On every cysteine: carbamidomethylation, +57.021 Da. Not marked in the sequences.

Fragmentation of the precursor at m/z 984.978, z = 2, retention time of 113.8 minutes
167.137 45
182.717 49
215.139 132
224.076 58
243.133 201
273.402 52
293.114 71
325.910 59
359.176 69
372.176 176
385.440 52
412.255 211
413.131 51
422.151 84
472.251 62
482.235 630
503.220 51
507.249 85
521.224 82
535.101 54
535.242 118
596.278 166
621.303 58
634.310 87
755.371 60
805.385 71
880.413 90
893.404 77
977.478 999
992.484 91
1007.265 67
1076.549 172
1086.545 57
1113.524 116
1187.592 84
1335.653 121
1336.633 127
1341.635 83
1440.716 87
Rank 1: IEEYVMQVPANVNPGTAH
Probability correct: 99%
Mods: none | Formula: C86H133N23O28S | Backbone bonds with an ion: 9 of 17 | Precursor neutral mass: 1967.941 Da
Annotation: 215.139 -> a2 | 243.133 -> b2 | 293.114 -> EY internal | 359.176 -> VMQ internal | 372.176 -> b3 | 482.235 -> y5 | 521.224 -> EEYV internal | 535.242 -> b4 | 596.278 -> y6 | 634.310 -> b5 | 880.413 -> y9 | 893.404 -> b7 | 977.478 -> y10 | 992.484 -> b8 | 1076.549 -> y11 | 1187.592 -> y12-NH3 | 1335.653 -> y13

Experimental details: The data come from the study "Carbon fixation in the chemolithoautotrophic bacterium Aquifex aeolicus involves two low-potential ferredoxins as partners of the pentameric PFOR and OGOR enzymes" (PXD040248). Sampled organism(s): Aquifex aeolicus. Shotgun proteomic profiling of the chemolithoautotrophic hyperthermophile Aquifex aeolicus grown on hydrogen, thiosulfate and CO2, to check which carbon fixation enzymes (reverse TCA cycle, putative Wood-Ljungdahl-like pathway) are produced. These two runs are duplicate total-protein extracts prepared with the S-Trap method; there is no experimental contrast. Experimental condition: strain: VF5; material: cells; medium: SME mineral medium with thiosulfate under H2/CO2; time: late exponential phase; extract: total protein extract (5% SDS), S-Trap digestion. Peptides were produced with trypsin as the protease. The peptide ions were fragmented by HCD; the mass spectrometer was Q Exactive.